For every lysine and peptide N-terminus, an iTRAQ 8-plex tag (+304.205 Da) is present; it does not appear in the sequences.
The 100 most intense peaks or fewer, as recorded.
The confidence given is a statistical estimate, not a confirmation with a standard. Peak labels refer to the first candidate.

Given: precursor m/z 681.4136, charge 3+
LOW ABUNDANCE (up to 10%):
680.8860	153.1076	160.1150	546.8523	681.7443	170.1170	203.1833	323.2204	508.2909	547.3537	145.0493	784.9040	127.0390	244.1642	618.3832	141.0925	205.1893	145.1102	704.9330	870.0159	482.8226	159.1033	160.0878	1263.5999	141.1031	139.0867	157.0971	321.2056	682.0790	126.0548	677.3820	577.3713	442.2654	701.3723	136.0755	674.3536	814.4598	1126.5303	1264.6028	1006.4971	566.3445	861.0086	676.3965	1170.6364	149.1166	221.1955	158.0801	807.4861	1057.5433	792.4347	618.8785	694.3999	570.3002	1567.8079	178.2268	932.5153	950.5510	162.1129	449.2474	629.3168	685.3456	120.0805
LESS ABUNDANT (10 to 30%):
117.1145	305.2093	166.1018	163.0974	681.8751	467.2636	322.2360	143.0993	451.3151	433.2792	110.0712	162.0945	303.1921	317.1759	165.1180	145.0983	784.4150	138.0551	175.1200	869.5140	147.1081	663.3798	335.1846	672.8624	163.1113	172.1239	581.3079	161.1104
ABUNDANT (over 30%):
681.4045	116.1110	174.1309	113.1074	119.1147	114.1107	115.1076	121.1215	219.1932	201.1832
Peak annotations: y1 +K at 451.3151, y2 +D at 566.3445, y3 +Q at 694.3999, y4 +L at 807.4861, y5 +E[+14.0157] at 950.5510, b1 +Q at 433.2792, b3++ +KV at 482.8226, b4++ +Q at 546.8523, b5++ +E[+14.0157] at 618.3832, y3-H2O at 676.3965, y3-NH3 at 677.3820, y5-NH3++ at 467.2636, reporter ion at 113.1074, reporter ion at 114.1107, reporter ion at 115.1076, reporter ion at 116.1110, reporter ion at 117.1145, reporter ion at 119.1147, reporter ion at 121.1215, b4++ iso1 at 547.3537
Candidates:
1. QKVQE[+14.0157]LQDK	0.40
2. something unlisted	0.60
Measured neutral mass: 2041.219 Da

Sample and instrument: The material is from Bos taurus. The sample: material: serum; extract: abundant protein depletion (ProteoMiner), tryptic peptides. The proteins underwent trypsin digestion. Measured on LTQ Orbitrap (HCD).